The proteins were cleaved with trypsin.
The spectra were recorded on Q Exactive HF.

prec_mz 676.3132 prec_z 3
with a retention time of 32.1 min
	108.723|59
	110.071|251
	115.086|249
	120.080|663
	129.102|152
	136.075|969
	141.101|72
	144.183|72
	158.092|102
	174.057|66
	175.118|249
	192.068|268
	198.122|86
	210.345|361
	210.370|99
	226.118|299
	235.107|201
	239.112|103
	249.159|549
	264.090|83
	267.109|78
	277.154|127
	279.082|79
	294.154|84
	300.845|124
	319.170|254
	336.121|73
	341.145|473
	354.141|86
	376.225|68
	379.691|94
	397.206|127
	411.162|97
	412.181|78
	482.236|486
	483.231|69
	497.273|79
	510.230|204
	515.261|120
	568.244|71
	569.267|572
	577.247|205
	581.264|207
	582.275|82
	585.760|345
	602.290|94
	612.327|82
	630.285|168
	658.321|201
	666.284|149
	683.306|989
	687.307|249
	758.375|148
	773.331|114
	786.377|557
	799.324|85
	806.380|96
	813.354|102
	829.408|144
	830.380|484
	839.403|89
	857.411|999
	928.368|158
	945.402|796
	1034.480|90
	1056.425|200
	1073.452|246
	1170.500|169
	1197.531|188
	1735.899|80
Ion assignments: 110.071 [imm. H] | 120.080 [imm. F] | 136.075 [imm. Y] | 158.092 [y1-NH3] | 175.118 [y1] | 198.122 [internal-PQ-CO] | 226.118 [internal-PQ] | 239.112 [internal-EH-CO] | 249.159 [a2] | 267.109 [internal-EH] | 277.154 [b2] | 294.154 [internal-HGV] | 319.170 [y3] | 341.145 [internal-PQD] | 354.141 [internal-SEH] | 411.162 [internal-SEHG] | 412.181 [internal-APQD] | 482.236 [y4] | 569.267 [y5] | 577.247 [y10-NH3^2] | 585.760 [y10^2] | 602.290 [a5] | 630.285 [b5] | 666.284 [y6-NH3] | 683.306 [y6] | 687.307 [b6] | 758.375 [a7] | 786.377 [b7] | 813.354 [y7-NH3] | 830.380 [y7] | 839.403 [b8-H2O] | 857.411 [b8] | 928.368 [y8-NH3] | 945.402 [y8] | 1056.425 [y9-NH3] | 1073.452 [y9] | 1170.500 [y10] | 1197.531 [b11]
Interpretation: YLSEHGVAPQDFNSYGSR [99%]
Modified residues: none | Chemical formula: C89H127N25O30 | Precursor error: -0.1 ppm | Bond coverage: 13 of 17 | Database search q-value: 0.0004 | Neutral mass: 2025.918 Da | Order taken from the database: Y1-L2, S3-H5, G16-S17